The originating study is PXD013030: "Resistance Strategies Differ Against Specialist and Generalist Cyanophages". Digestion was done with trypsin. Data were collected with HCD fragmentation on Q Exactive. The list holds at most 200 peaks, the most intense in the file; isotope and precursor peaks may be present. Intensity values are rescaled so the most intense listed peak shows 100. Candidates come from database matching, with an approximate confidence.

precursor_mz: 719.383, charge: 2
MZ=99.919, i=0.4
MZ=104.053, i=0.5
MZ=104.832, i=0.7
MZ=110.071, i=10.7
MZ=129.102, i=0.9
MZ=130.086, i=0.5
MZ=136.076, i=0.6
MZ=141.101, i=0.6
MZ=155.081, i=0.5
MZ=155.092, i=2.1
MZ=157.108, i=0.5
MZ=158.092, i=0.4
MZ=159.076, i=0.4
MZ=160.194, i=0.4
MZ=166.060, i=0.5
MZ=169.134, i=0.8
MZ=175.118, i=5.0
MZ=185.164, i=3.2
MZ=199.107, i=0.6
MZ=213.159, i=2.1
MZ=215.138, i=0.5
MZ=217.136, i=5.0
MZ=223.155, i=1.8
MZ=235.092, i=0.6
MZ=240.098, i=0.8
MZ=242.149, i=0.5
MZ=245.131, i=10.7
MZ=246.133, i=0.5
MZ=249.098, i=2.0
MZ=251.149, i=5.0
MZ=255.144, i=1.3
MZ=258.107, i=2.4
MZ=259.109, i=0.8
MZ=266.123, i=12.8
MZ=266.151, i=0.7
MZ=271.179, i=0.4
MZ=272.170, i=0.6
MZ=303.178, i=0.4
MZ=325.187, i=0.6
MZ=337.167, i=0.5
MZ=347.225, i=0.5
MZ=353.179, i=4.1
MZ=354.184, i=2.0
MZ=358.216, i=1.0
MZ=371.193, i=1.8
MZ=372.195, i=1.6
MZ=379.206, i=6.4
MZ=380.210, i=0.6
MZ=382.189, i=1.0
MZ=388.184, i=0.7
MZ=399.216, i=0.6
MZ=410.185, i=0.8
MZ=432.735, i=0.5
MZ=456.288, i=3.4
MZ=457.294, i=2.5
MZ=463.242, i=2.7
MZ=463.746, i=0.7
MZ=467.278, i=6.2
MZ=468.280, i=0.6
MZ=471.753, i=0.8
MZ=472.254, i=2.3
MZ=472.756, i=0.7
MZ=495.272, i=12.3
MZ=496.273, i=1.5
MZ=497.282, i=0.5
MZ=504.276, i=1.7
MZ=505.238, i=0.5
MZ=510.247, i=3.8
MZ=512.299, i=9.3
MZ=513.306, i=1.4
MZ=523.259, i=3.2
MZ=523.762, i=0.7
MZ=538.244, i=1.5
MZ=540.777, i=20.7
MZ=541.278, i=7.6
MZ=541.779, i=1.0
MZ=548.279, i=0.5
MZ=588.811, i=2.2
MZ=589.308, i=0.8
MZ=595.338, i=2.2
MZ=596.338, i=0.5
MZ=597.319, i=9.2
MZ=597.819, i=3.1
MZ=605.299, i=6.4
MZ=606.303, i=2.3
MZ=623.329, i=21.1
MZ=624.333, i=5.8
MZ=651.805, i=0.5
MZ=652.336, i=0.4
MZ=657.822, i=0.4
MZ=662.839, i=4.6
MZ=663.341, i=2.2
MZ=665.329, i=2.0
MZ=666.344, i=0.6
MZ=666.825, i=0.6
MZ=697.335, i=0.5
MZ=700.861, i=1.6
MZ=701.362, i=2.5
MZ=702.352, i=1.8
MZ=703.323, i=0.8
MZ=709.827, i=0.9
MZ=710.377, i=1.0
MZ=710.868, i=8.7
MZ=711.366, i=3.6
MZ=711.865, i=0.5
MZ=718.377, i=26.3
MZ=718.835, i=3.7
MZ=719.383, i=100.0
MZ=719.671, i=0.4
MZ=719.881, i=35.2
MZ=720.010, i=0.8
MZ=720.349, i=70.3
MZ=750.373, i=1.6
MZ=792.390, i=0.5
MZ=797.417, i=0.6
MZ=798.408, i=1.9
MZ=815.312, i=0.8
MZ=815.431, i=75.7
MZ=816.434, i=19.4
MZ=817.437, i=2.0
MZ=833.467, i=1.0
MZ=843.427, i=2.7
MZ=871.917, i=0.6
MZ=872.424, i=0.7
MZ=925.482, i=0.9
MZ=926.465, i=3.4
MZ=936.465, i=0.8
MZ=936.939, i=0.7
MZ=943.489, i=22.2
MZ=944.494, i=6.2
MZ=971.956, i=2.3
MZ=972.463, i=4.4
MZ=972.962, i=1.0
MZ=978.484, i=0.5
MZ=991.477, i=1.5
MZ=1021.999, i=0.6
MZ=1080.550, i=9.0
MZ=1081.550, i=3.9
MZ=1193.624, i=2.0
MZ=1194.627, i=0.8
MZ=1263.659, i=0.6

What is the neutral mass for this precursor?
Result 1436.751 Da; calc: (m/z − 1.00728) × 2.

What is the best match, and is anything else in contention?
IMIHQPLGGTSQR [99%]

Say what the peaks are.
175.118 y1; 303.178 y2; 548.279 y5; 605.299 y6; 815.431 y8; 943.489 y9; 472.254 y9^2+; 1080.550 y10; 540.777 y10^2+; 1193.624 y11; 597.319 y11^2+; 662.839 y12^2+; 245.131 b2; 358.216 b3; 495.272 b4; 623.329 b5; 833.467 b7; 157.108 y1-H2O; 158.092 y1-NH3; 372.195 y3-H2O; 797.417 y8-H2O; 798.408 y8-NH3; 399.216 y8-H2O^2+; 925.482 y9-H2O; 926.465 y9-NH3; 463.242 y9-H2O^2+; 588.811 y11-NH3^2+; 217.136 a2; 467.278 a4; 595.338 a5; 710.377 p-H2O^2+; 710.868 p-NH3^2+; 719.383 p^2+; 159.076 int. GT; 223.155 int. IH-CO; 251.149 int. IH; 266.123 int. HQ; 325.187 int. PLGG; 379.206 int. IHQ; 382.189 int. MIH; 510.247 int. MIHQ; 104.053 Imm-M; 110.071 Imm-H; 246.133 b2 M+1; 380.210 int. IHQ M+1; 463.746 y9-H2O^2+ M+1; 468.280 a4 M+1; 472.756 y9^2+ M+1; 496.273 b4 M+1; 541.278 y10^2+ M+1; 541.779 y10^2+ M+2; 589.308 y11-NH3^2+ M+1; 596.338 a5 M+1; 597.819 y11^2+ M+1; 606.303 y6 M+1; 624.333 b5 M+1; 663.341 y12^2+ M+1; 711.366 p-NH3^2+ M+1; 711.865 p-NH3^2+ M+2; 719.881 p^2+ M+1; 816.434 y8 M+1; 817.437 y8 M+2; 944.494 y9 M+1; 1081.550 y10 M+1; 1194.627 y11 M+1

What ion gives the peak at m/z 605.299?
The ion y6 gives the peak at m/z 605.299; it corresponds to the last 6 residues (GGTSQR), charge 1+.

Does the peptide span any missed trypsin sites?
None present.